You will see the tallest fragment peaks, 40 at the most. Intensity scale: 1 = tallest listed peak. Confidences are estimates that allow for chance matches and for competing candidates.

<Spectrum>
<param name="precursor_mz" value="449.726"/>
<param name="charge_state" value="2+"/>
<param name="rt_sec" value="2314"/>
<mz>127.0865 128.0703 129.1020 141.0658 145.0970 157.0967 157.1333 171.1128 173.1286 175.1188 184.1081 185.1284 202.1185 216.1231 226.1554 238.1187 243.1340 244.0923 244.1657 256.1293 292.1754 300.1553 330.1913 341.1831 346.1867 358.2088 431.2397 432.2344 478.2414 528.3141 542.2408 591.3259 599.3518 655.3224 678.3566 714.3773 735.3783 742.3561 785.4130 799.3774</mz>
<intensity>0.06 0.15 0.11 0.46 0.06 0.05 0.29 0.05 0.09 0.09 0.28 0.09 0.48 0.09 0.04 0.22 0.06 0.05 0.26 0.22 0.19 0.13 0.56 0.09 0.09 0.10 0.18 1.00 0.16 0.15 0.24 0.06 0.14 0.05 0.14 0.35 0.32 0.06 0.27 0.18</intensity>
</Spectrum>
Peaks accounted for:
175.12,y1 +R
542.24,y4 +GM[+15.9949]Y
655.32,y5 +I
742.36,y6 +S
799.38,y7 +G
157.10,b2 +VG
478.24,y4-CH4SO
591.33,y5-CH4SO
678.36,y6-CH4SO
735.38,y7-CH4SO
129.10,a2
Candidates, best first: {"VGSIGM[+15.9949]YR": "90%"}
Modifications: oxidation on M6; Monoisotopic mass: 897.4378 Da; Intensity explained: 19%; Cleavages seen: 5 of 7; Protein: ESX-1 secretion system protein EccCb1 (eccCb1, P9WNB1); Observed mass: 897.437 Da
Looks chimeric with: LADAGLNPK [z=2] - b2 185.13, y2 244.17, b3 300.16, y3 358.21, y5 528.31, y6 599.35, y7 714.38, y8 785.41

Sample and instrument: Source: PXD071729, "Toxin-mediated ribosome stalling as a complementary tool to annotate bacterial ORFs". The specimen is from Mycobacterium tuberculosis H37Rv. Peptides were generated by digestion with trypsin. MS/MS acquired on Orbitrap Eclipse.